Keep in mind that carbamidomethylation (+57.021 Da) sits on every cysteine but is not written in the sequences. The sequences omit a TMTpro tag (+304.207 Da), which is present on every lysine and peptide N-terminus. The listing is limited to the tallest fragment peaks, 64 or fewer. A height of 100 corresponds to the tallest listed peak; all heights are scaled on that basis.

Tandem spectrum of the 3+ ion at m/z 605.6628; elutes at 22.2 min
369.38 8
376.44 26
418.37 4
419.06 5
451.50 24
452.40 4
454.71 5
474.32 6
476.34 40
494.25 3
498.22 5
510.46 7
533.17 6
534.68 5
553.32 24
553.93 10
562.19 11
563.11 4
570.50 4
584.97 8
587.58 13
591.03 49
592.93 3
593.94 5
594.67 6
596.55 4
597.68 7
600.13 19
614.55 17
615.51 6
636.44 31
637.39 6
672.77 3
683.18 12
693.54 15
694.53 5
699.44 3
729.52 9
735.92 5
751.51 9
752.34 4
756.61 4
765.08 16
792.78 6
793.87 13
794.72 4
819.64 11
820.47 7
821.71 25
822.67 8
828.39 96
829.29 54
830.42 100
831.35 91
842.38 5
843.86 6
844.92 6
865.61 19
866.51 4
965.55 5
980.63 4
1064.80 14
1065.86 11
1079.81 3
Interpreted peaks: 376.44 is y3++, 821.71 is b4+, 451.50 is y1+, 600.13 is precursor-H2O+++, 614.55 is y2+, 693.54 is b3+, 1064.80 is b7+, 683.18 is b9++, 1065.86 is b7+ isotope, 562.19 is y7++, 751.51 is y3+, 822.67 is b4+ isotope, 615.51 is y2+ isotope, 965.55 is b6+, 694.53 is b3+ isotope, 498.22 is y6++, 452.40 is y1+ isotope, 418.37 is b1+, 752.34 is y3+ isotope, 596.55 is y2-H2O+
Candidate peptides:
1. ICDQSGVHYK (99%)
Mods: only the fixed ones | Elemental formula: C67[13C]14H129N17[15N]4O23S | Precursor error: +1.3 ppm | Intensity explained: 24% | Backbone bonds with an ion: 7 of 9 | Organism: Homo sapiens

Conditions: The sample was sourced from Homo sapiens. Experimental condition: strain: Ramos; material: cells. The digestion used trypsin. Which fragmentation method? CID. Fragments were measured at unit resolution, so match them within 0.5 m/z.